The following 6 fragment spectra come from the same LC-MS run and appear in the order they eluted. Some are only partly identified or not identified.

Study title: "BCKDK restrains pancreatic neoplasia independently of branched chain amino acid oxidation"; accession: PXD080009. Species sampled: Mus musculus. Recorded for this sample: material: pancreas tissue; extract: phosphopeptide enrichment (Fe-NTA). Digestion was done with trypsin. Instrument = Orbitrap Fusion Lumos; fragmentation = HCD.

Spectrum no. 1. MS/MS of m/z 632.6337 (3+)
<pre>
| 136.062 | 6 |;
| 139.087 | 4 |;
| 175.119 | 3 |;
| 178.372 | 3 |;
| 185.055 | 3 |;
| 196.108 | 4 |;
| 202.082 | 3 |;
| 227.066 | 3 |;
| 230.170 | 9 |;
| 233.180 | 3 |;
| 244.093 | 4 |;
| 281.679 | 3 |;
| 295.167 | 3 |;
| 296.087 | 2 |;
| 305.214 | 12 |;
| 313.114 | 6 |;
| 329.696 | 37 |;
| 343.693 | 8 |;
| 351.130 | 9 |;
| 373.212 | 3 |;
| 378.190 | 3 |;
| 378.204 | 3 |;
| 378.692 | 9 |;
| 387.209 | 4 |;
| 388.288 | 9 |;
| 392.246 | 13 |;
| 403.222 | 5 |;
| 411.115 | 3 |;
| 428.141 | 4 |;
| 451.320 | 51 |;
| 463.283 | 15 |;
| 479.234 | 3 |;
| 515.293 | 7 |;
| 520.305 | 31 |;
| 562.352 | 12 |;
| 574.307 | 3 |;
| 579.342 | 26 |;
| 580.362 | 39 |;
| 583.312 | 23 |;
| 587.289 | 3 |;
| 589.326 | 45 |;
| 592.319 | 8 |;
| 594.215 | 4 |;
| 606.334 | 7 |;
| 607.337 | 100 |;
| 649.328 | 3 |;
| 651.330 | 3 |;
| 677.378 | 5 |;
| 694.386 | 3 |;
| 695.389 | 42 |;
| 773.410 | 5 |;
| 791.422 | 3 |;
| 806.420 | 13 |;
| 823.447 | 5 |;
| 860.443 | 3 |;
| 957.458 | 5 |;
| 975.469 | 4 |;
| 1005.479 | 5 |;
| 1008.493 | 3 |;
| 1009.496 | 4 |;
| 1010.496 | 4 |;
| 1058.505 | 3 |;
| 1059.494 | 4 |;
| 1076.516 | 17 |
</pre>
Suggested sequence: (tmtpro)-SAGS(ph)PSSDQDEK(tmtpro) (confidence 0.55) or (tmtpro)-SAGSPS(ph)SDQDEK(tmtpro) (confidence 0.25) or (tmtpro)-SAGSPSS(ph)DQDEK(tmtpro) (confidence 0.20)
The site of the modification is ambiguous.
Protein match: Protein PRRC2C (Prrc2c, Q3TLH4); Protein's organism: Mus musculus; Measured neutral mass: 1894.879 Da
Marked peaks for the leading candidate:
<pre>
| 136.062 | 6 | = unassigned;
| 139.087 | 4 | = unassigned;
| 175.119 | 3 | = unassigned;
| 178.372 | 3 | = unassigned;
| 185.055 | 3 | = unassigned;
| 196.108 | 4 | = unassigned;
| 202.082 | 3 | = unassigned;
| 227.066 | 3 | = unassigned;
| 230.170 | 9 | = unassigned;
| 233.180 | 3 | = unassigned;
| 244.093 | 4 | = int DQ;
| 281.679 | 3 | = y2-18^2+;
| 295.167 | 3 | = unassigned;
| 296.087 | 2 | = unassigned;
| 305.214 | 12 | = cleaved tag;
| 313.114 | 6 | = unassigned;
| 329.696 | 37 | = unassigned;
| 343.693 | 8 | = unassigned;
| 351.130 | 9 | = unassigned;
| 373.212 | 3 | = unassigned;
| 378.190 | 3 | = unassigned;
| 378.204 | 3 | = unassigned;
| 378.692 | 9 | = unassigned;
| 387.209 | 4 | = unassigned;
| 388.288 | 9 | = unassigned;
| 392.246 | 13 | = b1;
| 403.222 | 5 | = y4-18^2+;
| 411.115 | 3 | = unassigned;
| 428.141 | 4 | = unassigned;
| 451.320 | 51 | = y1;
| 463.283 | 15 | = b2;
| 479.234 | 3 | = unassigned;
| 515.293 | 7 | = unassigned;
| 520.305 | 31 | = b3;
| 562.352 | 12 | = y2-18;
| 574.307 | 3 | = unassigned;
| 579.342 | 26 | = unassigned;
| 580.362 | 39 | = y2;
| 583.312 | 23 | = unassigned;
| 587.289 | 3 | = unassigned;
| 589.326 | 45 | = b4-98;
| 592.319 | 8 | = unassigned;
| 594.215 | 4 | = unassigned;
| 606.334 | 7 | = unassigned;
| 607.337 | 100 | = unassigned;
| 649.328 | 3 | = unassigned;
| 651.330 | 3 | = unassigned;
| 677.378 | 5 | = y3-18;
| 694.386 | 3 | = unassigned;
| 695.389 | 42 | = y3;
| 773.410 | 5 | = b6-98;
| 791.422 | 3 | = unassigned;
| 806.420 | 13 | = y4-17;
| 823.447 | 5 | = y4;
| 860.443 | 3 | = b7-98;
| 957.458 | 5 | = unassigned;
| 975.469 | 4 | = b8-98;
| 1005.479 | 5 | = unassigned;
| 1008.493 | 3 | = unassigned;
| 1009.496 | 4 | = unassigned;
| 1010.496 | 4 | = unassigned;
| 1058.505 | 3 | = unassigned;
| 1059.494 | 4 | = unassigned;
| 1076.516 | 17 | = unassigned
</pre>

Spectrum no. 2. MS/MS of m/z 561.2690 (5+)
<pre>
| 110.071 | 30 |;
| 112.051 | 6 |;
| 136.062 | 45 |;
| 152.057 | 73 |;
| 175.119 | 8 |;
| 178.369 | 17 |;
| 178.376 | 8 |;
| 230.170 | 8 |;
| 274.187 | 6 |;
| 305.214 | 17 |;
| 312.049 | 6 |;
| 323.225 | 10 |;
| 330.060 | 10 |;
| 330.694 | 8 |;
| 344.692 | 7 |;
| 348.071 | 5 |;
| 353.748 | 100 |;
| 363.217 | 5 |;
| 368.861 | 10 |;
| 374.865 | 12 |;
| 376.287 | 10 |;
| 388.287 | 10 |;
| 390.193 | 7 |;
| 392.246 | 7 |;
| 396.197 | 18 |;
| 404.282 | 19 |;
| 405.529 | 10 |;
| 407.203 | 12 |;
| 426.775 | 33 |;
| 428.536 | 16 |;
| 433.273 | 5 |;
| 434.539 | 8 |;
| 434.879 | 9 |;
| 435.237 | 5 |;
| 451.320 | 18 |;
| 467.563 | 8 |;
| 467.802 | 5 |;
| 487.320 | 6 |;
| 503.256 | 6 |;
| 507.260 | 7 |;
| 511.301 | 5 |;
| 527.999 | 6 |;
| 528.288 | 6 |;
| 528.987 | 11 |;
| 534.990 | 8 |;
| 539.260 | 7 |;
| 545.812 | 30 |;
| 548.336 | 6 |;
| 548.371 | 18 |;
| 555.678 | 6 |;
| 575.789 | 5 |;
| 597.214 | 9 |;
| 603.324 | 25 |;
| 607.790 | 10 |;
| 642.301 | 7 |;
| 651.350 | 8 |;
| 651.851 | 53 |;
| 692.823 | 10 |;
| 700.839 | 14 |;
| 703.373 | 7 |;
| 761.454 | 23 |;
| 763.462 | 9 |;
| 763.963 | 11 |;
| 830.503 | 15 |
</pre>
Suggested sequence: (tmtpro)-VM(ox)HTQC(cam)HSTPDS(ph)AEDVRK(tmtpro) (confidence 0.95)
Calculated mass: 2801.3123 Da; Mass error: -1.3 ppm; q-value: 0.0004; Protein match: Alpha-2-HS-glycoprotein (Ahsg, P29699); Protein's organism: Mus musculus; Measured neutral mass: 2801.309 Da
Marked peaks:
<pre>
| 110.071 | 30 | = imm H;
| 112.051 | 6 | = unassigned;
| 136.062 | 45 | = unassigned;
| 152.057 | 73 | = unassigned;
| 175.119 | 8 | = unassigned;
| 178.369 | 17 | = unassigned;
| 178.376 | 8 | = unassigned;
| 230.170 | 8 | = unassigned;
| 274.187 | 6 | = unassigned;
| 305.214 | 17 | = cleaved tag;
| 312.049 | 6 | = unassigned;
| 323.225 | 10 | = unassigned;
| 330.060 | 10 | = unassigned;
| 330.694 | 8 | = unassigned;
| 344.692 | 7 | = b3^2+;
| 348.071 | 5 | = unassigned;
| 353.748 | 100 | = y3^2+;
| 363.217 | 5 | = unassigned;
| 368.861 | 10 | = unassigned;
| 374.865 | 12 | = unassigned;
| 376.287 | 10 | = a1;
| 388.287 | 10 | = unassigned;
| 390.193 | 7 | = unassigned;
| 392.246 | 7 | = unassigned;
| 396.197 | 18 | = unassigned;
| 404.282 | 19 | = b1;
| 405.529 | 10 | = b7^3+;
| 407.203 | 12 | = unassigned;
| 426.775 | 33 | = unassigned;
| 428.536 | 16 | = unassigned;
| 433.273 | 5 | = unassigned;
| 434.539 | 8 | = b8^3+;
| 434.879 | 9 | = unassigned;
| 435.237 | 5 | = unassigned;
| 451.320 | 18 | = y1;
| 467.563 | 8 | = y9^3+;
| 467.802 | 5 | = unassigned;
| 487.320 | 6 | = b2-64;
| 503.256 | 6 | = unassigned;
| 507.260 | 7 | = unassigned;
| 511.301 | 5 | = y6^2+;
| 527.999 | 6 | = unassigned;
| 528.288 | 6 | = unassigned;
| 528.987 | 11 | = unassigned;
| 534.990 | 8 | = unassigned;
| 539.260 | 7 | = b6^2+;
| 545.812 | 30 | = y7-98^2+;
| 548.336 | 6 | = unassigned;
| 548.371 | 18 | = unassigned;
| 555.678 | 6 | = unassigned;
| 575.789 | 5 | = unassigned;
| 597.214 | 9 | = unassigned;
| 603.324 | 25 | = y8-98^2+;
| 607.790 | 10 | = b7^2+;
| 642.301 | 7 | = b8-18^2+;
| 651.350 | 8 | = unassigned;
| 651.851 | 53 | = y9-98^2+;
| 692.823 | 10 | = b9-18^2+;
| 700.839 | 14 | = y9^2+;
| 703.373 | 7 | = unassigned;
| 761.454 | 23 | = unassigned;
| 763.462 | 9 | = unassigned;
| 763.963 | 11 | = unassigned;
| 830.503 | 15 | = unassigned
</pre>

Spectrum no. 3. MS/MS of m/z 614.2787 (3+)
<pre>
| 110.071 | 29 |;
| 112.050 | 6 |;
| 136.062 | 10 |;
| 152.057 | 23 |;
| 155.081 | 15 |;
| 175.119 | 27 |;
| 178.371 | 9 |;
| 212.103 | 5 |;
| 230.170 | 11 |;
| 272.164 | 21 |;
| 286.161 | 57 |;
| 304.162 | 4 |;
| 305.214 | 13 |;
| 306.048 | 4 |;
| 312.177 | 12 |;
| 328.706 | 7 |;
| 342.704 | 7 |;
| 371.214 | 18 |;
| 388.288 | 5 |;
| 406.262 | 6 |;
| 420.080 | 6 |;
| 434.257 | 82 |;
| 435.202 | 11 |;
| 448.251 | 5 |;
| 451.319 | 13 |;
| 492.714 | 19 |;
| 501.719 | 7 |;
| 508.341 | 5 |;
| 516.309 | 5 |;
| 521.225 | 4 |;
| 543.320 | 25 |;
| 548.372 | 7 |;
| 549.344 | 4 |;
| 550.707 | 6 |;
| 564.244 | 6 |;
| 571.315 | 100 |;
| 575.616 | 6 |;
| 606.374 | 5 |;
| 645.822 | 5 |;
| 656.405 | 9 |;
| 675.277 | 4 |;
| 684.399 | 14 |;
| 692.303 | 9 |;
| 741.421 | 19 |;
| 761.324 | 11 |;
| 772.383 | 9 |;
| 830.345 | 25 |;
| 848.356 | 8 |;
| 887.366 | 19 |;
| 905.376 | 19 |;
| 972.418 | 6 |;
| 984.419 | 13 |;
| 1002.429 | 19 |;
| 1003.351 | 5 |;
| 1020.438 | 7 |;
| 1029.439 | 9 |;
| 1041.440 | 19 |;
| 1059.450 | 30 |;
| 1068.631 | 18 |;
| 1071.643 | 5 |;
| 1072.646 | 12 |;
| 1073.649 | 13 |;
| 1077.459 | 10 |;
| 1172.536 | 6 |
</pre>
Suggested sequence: (tmtpro)-EHLGPGSS(ph)QEMER (confidence 0.90) or (tmtpro)-EHLGPGS(ph)SQEMER (confidence 0.05)
The site of the modification is ambiguous.
Calculated mass: 1839.8147 Da; Mass error: -0.2 ppm; Protein match: Secretogranin-2 (Scg2, Q03517); Protein's organism: Mus musculus; Measured neutral mass: 1839.814 Da
Marked peaks for the leading candidate:
<pre>
| 110.071 | 29 | = imm H;
| 112.050 | 6 | = unassigned;
| 136.062 | 10 | = unassigned;
| 152.057 | 23 | = unassigned;
| 155.081 | 15 | = int GP;
| 175.119 | 27 | = y1;
| 178.371 | 9 | = unassigned;
| 212.103 | 5 | = int GPG;
| 230.170 | 11 | = unassigned;
| 272.164 | 21 | = unassigned;
| 286.161 | 57 | = b2^2+;
| 304.162 | 4 | = y2;
| 305.214 | 13 | = cleaved tag;
| 306.048 | 4 | = unassigned;
| 312.177 | 12 | = unassigned;
| 328.706 | 7 | = unassigned;
| 342.704 | 7 | = b3^2+;
| 371.214 | 18 | = b4^2+;
| 388.288 | 5 | = unassigned;
| 406.262 | 6 | = a1;
| 420.080 | 6 | = unassigned;
| 434.257 | 82 | = b1;
| 435.202 | 11 | = y3;
| 448.251 | 5 | = b6^2+;
| 451.319 | 13 | = unassigned;
| 492.714 | 19 | = unassigned;
| 501.719 | 7 | = y9-98^2+;
| 508.341 | 5 | = unassigned;
| 516.309 | 5 | = unassigned;
| 521.225 | 4 | = unassigned;
| 543.320 | 25 | = a2;
| 548.372 | 7 | = unassigned;
| 549.344 | 4 | = unassigned;
| 550.707 | 6 | = y9^2+;
| 564.244 | 6 | = y4;
| 571.315 | 100 | = b2;
| 575.616 | 6 | = unassigned;
| 606.374 | 5 | = unassigned;
| 645.822 | 5 | = unassigned;
| 656.405 | 9 | = a3;
| 675.277 | 4 | = y5-17;
| 684.399 | 14 | = b3;
| 692.303 | 9 | = y5;
| 741.421 | 19 | = b4;
| 761.324 | 11 | = y6-98;
| 772.383 | 9 | = unassigned;
| 830.345 | 25 | = unassigned;
| 848.356 | 8 | = y7-98;
| 887.366 | 19 | = unassigned;
| 905.376 | 19 | = y8-98;
| 972.418 | 6 | = unassigned;
| 984.419 | 13 | = unassigned;
| 1002.429 | 19 | = y9-98;
| 1003.351 | 5 | = y8;
| 1020.438 | 7 | = unassigned;
| 1029.439 | 9 | = unassigned;
| 1041.440 | 19 | = unassigned;
| 1059.450 | 30 | = y10-98;
| 1068.631 | 18 | = unassigned;
| 1071.643 | 5 | = unassigned;
| 1072.646 | 12 | = unassigned;
| 1073.649 | 13 | = unassigned;
| 1077.459 | 10 | = unassigned;
| 1172.536 | 6 | = y11-98
</pre>

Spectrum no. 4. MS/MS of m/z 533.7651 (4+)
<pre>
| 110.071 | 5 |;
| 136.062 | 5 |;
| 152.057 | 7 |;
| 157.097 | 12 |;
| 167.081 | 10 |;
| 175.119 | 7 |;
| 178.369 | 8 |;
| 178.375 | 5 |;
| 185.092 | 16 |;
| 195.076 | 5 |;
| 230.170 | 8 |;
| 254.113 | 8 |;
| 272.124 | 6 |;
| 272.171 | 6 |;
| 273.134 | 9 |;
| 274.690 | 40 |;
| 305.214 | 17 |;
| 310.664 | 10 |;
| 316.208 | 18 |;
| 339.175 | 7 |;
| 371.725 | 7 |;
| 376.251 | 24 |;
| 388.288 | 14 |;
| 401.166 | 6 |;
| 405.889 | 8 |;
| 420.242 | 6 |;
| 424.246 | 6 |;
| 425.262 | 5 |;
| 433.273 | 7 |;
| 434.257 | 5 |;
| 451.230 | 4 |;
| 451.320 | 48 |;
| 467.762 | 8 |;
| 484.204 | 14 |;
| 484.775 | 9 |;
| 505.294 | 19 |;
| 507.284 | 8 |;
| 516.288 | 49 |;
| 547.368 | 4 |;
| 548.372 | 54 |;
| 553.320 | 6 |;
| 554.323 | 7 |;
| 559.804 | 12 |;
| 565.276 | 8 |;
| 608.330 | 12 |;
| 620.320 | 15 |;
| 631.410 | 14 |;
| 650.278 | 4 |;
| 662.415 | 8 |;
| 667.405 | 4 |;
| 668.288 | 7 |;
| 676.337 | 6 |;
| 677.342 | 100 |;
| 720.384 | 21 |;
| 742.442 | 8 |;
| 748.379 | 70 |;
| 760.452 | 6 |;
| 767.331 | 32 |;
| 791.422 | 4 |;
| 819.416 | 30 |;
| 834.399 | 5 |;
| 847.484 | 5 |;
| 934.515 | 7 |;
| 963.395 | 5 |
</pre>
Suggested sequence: (tmtpro)-AEDGAAPSPSSET(ph)PK(tmtpro) (confidence 0.98)
Calculated mass: 2131.0331 Da; Mass error: -0.9 ppm; Protein match: Myristoylated alanine-rich C-kinase substrate (Marcks, P26645); Protein's organism: Mus musculus; Measured neutral mass: 2131.031 Da
Marked peaks:
<pre>
| 110.071 | 5 | = unassigned;
| 136.062 | 5 | = unassigned;
| 152.057 | 7 | = unassigned;
| 157.097 | 12 | = int PS-28;
| 167.081 | 10 | = int PS-18;
| 175.119 | 7 | = unassigned;
| 178.369 | 8 | = unassigned;
| 178.375 | 5 | = unassigned;
| 185.092 | 16 | = int PS;
| 195.076 | 5 | = unassigned;
| 230.170 | 8 | = unassigned;
| 254.113 | 8 | = int SPS-18;
| 272.124 | 6 | = int SPS;
| 272.171 | 6 | = unassigned;
| 273.134 | 9 | = unassigned;
| 274.690 | 40 | = y2^2+;
| 305.214 | 17 | = cleaved tag;
| 310.664 | 10 | = unassigned;
| 316.208 | 18 | = y3-98^2+;
| 339.175 | 7 | = unassigned;
| 371.725 | 7 | = unassigned;
| 376.251 | 24 | = b1;
| 388.288 | 14 | = unassigned;
| 401.166 | 6 | = int PSSE;
| 405.889 | 8 | = unassigned;
| 420.242 | 6 | = unassigned;
| 424.246 | 6 | = y5-98^2+;
| 425.262 | 5 | = unassigned;
| 433.273 | 7 | = unassigned;
| 434.257 | 5 | = unassigned;
| 451.230 | 4 | = unassigned;
| 451.320 | 48 | = y1;
| 467.762 | 8 | = y6-98^2+;
| 484.204 | 14 | = unassigned;
| 484.775 | 9 | = unassigned;
| 505.294 | 19 | = b2;
| 507.284 | 8 | = unassigned;
| 516.288 | 49 | = y7-98^2+;
| 547.368 | 4 | = unassigned;
| 548.372 | 54 | = y2;
| 553.320 | 6 | = unassigned;
| 554.323 | 7 | = unassigned;
| 559.804 | 12 | = y8-98^2+;
| 565.276 | 8 | = y7^2+;
| 608.330 | 12 | = y9-98^2+;
| 620.320 | 15 | = b3;
| 631.410 | 14 | = y3-98;
| 650.278 | 4 | = unassigned;
| 662.415 | 8 | = unassigned;
| 667.405 | 4 | = unassigned;
| 668.288 | 7 | = unassigned;
| 676.337 | 6 | = unassigned;
| 677.342 | 100 | = b4;
| 720.384 | 21 | = a5;
| 742.442 | 8 | = unassigned;
| 748.379 | 70 | = b5;
| 760.452 | 6 | = y4-98;
| 767.331 | 32 | = unassigned;
| 791.422 | 4 | = a6;
| 819.416 | 30 | = b6;
| 834.399 | 5 | = unassigned;
| 847.484 | 5 | = y5-98;
| 934.515 | 7 | = y6-98;
| 963.395 | 5 | = unassigned
</pre>

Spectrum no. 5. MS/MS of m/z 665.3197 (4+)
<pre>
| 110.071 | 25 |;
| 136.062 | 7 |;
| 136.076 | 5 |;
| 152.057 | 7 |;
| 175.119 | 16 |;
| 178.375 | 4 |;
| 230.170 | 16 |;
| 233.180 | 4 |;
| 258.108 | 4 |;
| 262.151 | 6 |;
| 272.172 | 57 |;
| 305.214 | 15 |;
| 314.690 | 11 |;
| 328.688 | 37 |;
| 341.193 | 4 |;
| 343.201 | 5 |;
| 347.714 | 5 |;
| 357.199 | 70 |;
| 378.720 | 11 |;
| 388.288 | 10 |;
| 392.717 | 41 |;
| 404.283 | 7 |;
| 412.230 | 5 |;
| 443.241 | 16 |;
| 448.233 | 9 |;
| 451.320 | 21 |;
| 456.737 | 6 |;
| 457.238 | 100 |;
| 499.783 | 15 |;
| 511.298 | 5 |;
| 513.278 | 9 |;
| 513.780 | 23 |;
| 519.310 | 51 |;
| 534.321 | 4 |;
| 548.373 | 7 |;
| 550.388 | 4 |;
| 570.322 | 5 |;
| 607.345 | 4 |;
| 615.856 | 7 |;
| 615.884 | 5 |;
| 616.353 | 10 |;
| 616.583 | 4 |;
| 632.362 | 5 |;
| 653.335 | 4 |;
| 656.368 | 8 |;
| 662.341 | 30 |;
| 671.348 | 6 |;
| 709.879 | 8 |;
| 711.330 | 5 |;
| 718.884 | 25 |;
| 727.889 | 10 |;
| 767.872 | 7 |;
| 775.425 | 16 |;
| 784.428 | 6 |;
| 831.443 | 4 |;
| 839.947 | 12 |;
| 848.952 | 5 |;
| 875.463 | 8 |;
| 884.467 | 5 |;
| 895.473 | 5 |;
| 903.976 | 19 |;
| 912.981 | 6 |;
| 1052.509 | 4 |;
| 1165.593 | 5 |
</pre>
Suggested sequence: (tmtpro)-VDHGAEIITQS(ph)PSRSSVAS(ph)PR (confidence 0.75) or (tmtpro)-VDHGAEIIT(ph)QSPSRSSVAS(ph)PR (confidence 0.10) or (tmtpro)-VDHGAEIITQSPSRSS(ph)VAS(ph)PR (confidence 0.05)
The site of the modification is ambiguous.
Protein match: Microtubule-associated protein 2 (Map2, P20357); Protein's organism: Mus musculus; Measured neutral mass: 2657.250 Da
Marked peaks for the leading candidate:
<pre>
| 110.071 | 25 | = imm H;
| 136.062 | 7 | = unassigned;
| 136.076 | 5 | = unassigned;
| 152.057 | 7 | = unassigned;
| 175.119 | 16 | = y1;
| 178.375 | 4 | = unassigned;
| 230.170 | 16 | = unassigned;
| 233.180 | 4 | = unassigned;
| 258.108 | 4 | = int GAE;
| 262.151 | 6 | = unassigned;
| 272.172 | 57 | = y2;
| 305.214 | 15 | = cleaved tag;
| 314.690 | 11 | = unassigned;
| 328.688 | 37 | = b3^2+;
| 341.193 | 4 | = y3-98;
| 343.201 | 5 | = unassigned;
| 347.714 | 5 | = unassigned;
| 357.199 | 70 | = b4^2+;
| 378.720 | 11 | = unassigned;
| 388.288 | 10 | = unassigned;
| 392.717 | 41 | = b5^2+;
| 404.283 | 7 | = b1;
| 412.230 | 5 | = y4-98;
| 443.241 | 16 | = unassigned;
| 448.233 | 9 | = b6-18^2+;
| 451.320 | 21 | = unassigned;
| 456.737 | 6 | = unassigned;
| 457.238 | 100 | = b6^2+;
| 499.783 | 15 | = unassigned;
| 511.298 | 5 | = y5-98;
| 513.278 | 9 | = y10-98^2+;
| 513.780 | 23 | = b7^2+;
| 519.310 | 51 | = b2;
| 534.321 | 4 | = unassigned;
| 548.373 | 7 | = unassigned;
| 550.388 | 4 | = unassigned;
| 570.322 | 5 | = b8^2+;
| 607.345 | 4 | = unassigned;
| 615.856 | 7 | = unassigned;
| 615.884 | 5 | = unassigned;
| 616.353 | 10 | = unassigned;
| 616.583 | 4 | = unassigned;
| 632.362 | 5 | = unassigned;
| 653.335 | 4 | = unassigned;
| 656.368 | 8 | = b3;
| 662.341 | 30 | = unassigned;
| 671.348 | 6 | = unassigned;
| 709.879 | 8 | = unassigned;
| 711.330 | 5 | = y13-98^2+;
| 718.884 | 25 | = unassigned;
| 727.889 | 10 | = unassigned;
| 767.872 | 7 | = y14-98^2+;
| 775.425 | 16 | = unassigned;
| 784.428 | 6 | = b5;
| 831.443 | 4 | = unassigned;
| 839.947 | 12 | = unassigned;
| 848.952 | 5 | = unassigned;
| 875.463 | 8 | = unassigned;
| 884.467 | 5 | = unassigned;
| 895.473 | 5 | = unassigned;
| 903.976 | 19 | = unassigned;
| 912.981 | 6 | = unassigned;
| 1052.509 | 4 | = unassigned;
| 1165.593 | 5 | = unassigned
</pre>

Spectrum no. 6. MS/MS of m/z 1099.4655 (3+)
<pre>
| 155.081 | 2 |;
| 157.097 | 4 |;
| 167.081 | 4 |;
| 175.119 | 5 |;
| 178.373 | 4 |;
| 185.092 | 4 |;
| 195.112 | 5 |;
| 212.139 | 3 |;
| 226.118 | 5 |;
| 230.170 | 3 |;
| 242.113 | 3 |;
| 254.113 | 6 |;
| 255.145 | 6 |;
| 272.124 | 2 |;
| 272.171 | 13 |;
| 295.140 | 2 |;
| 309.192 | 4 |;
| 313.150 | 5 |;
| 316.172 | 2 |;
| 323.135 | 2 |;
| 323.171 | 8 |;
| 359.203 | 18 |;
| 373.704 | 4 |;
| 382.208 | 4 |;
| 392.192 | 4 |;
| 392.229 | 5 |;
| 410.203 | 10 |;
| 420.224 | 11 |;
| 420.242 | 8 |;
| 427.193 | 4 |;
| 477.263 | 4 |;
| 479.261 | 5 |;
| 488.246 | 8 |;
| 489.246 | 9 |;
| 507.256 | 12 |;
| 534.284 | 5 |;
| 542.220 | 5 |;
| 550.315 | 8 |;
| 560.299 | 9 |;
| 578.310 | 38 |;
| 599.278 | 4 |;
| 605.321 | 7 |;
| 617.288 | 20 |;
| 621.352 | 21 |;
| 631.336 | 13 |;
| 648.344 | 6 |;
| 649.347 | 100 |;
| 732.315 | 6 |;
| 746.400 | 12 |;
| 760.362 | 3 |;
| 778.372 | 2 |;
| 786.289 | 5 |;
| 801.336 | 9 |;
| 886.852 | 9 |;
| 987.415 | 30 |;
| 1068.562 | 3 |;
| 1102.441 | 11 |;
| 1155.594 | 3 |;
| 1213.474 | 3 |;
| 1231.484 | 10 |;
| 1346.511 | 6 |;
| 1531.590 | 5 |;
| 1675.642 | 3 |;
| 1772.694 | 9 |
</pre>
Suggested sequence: (tmtpro)-DGTAPPPQSPSSPGSGQDEDWS(ph)DEESPR (confidence 0.99)
Calculated mass: 3295.3751 Da; Mass error: -0.1 ppm; Protein match: Protein kinase C and casein kinase II substrate protein 3 (Pacsin3, Q99JB8); Protein's organism: Mus musculus; Measured neutral mass: 3295.375 Da
Marked peaks:
<pre>
| 155.081 | 2 | = int PG;
| 157.097 | 4 | = int SP-28;
| 167.081 | 4 | = int SP-18;
| 175.119 | 5 | = y1;
| 178.373 | 4 | = unassigned;
| 185.092 | 4 | = int SP;
| 195.112 | 5 | = int PP;
| 212.139 | 3 | = unassigned;
| 226.118 | 5 | = int PQ;
| 230.170 | 3 | = unassigned;
| 242.113 | 3 | = int SPG;
| 254.113 | 6 | = int SPS-18;
| 255.145 | 6 | = y2-17;
| 272.124 | 2 | = int SPS;
| 272.171 | 13 | = y2;
| 295.140 | 2 | = int PQS-18;
| 309.192 | 4 | = unassigned;
| 313.150 | 5 | = int PQS;
| 316.172 | 2 | = unassigned;
| 323.135 | 2 | = unassigned;
| 323.171 | 8 | = int PPQ;
| 359.203 | 18 | = y3;
| 373.704 | 4 | = unassigned;
| 382.208 | 4 | = unassigned;
| 392.192 | 4 | = unassigned;
| 392.229 | 5 | = unassigned;
| 410.203 | 10 | = int PPQS;
| 420.224 | 11 | = int PPPQ;
| 420.242 | 8 | = b1;
| 427.193 | 4 | = int PGSGQ;
| 477.263 | 4 | = b2;
| 479.261 | 5 | = unassigned;
| 488.246 | 8 | = y4;
| 489.246 | 9 | = unassigned;
| 507.256 | 12 | = int PPPQS;
| 534.284 | 5 | = unassigned;
| 542.220 | 5 | = int PGSGQD;
| 550.315 | 8 | = a3;
| 560.299 | 9 | = b3-18;
| 578.310 | 38 | = b3;
| 599.278 | 4 | = y5-18;
| 605.321 | 7 | = unassigned;
| 617.288 | 20 | = y5;
| 621.352 | 21 | = a4;
| 631.336 | 13 | = b4-18;
| 648.344 | 6 | = unassigned;
| 649.347 | 100 | = b4;
| 732.315 | 6 | = y6;
| 746.400 | 12 | = b5;
| 760.362 | 3 | = unassigned;
| 778.372 | 2 | = unassigned;
| 786.289 | 5 | = unassigned;
| 801.336 | 9 | = y7-98;
| 886.852 | 9 | = y16-98^2+;
| 987.415 | 30 | = y8-98;
| 1068.562 | 3 | = b8;
| 1102.441 | 11 | = y9-98;
| 1155.594 | 3 | = b9;
| 1213.474 | 3 | = unassigned;
| 1231.484 | 10 | = y10-98;
| 1346.511 | 6 | = y11-98;
| 1531.590 | 5 | = y13-98;
| 1675.642 | 3 | = y15-98;
| 1772.694 | 9 | = y16-98
</pre>